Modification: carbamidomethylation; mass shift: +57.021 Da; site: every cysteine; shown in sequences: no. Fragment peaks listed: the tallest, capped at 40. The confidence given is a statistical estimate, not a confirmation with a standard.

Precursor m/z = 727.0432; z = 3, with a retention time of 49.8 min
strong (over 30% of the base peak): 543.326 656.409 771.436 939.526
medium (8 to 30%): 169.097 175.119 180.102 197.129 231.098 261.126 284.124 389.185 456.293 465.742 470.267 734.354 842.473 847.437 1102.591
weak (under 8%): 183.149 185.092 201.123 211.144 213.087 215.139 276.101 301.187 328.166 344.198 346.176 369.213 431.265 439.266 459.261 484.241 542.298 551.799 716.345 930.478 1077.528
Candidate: LM(+15.99)QPTFITEYPADISPLAR
Posterior probability: 99%
PTMs: oxidation on M2; Formula: C99H155N23O30S; Calculated mass: 2178.1031 Da; Precursor error: +2.1 ppm; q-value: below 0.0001; Protein match: Lysine--tRNA ligase (lysS, B6EMX2); Species: Aliivibrio salmonicida; Precursor neutral mass: 2178.108 Da; Order not shown by the fragments: L1-M2, P4-F6, T8-E9, P16-A18
Peak identities: 939.53 y9+; 656.41 y6+; 543.33 y5+; 771.44 y7+; 284.12 int(PAD); 470.27 y9++; 842.47 y8+; 734.35 b6+; 456.29 y4+; 175.12 y1+; 231.10 int(TE); 261.13 b2+; 1102.59 y10+; 197.13 b2-CH4SO+; 169.10 int(PA); 389.19 b3+; 847.44 b7+; 346.18 int(PTF); 1077.53 b9+; 439.27 y4-NH3+; 276.10 int(M(+15.99)Q); 369.21 int(SPLA); 459.26 int(PTFI); 213.09 int(TE-H2O); 716.35 b6-H2O+; 551.80 y10++; 328.17 int(PTF-H2O); 930.48 b8-H2O+; 201.12 int(IS); 484.24 int(PADIS); 215.14 int(IT); 183.15 int(PL-CO); 211.14 int(PL); 185.09 int(SP)

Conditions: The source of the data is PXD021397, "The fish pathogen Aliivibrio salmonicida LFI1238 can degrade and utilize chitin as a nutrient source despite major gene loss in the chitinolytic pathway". Derived from Aliivibrio salmonicida LFI1238. Sample details: strain: LFI1238; medium: minimal medium with 1% beta-chitin as sole carbon source; time: mid-exponential phase. Protease used: trypsin. The instrument was Q Exactive, and the fragmentation method was HCD.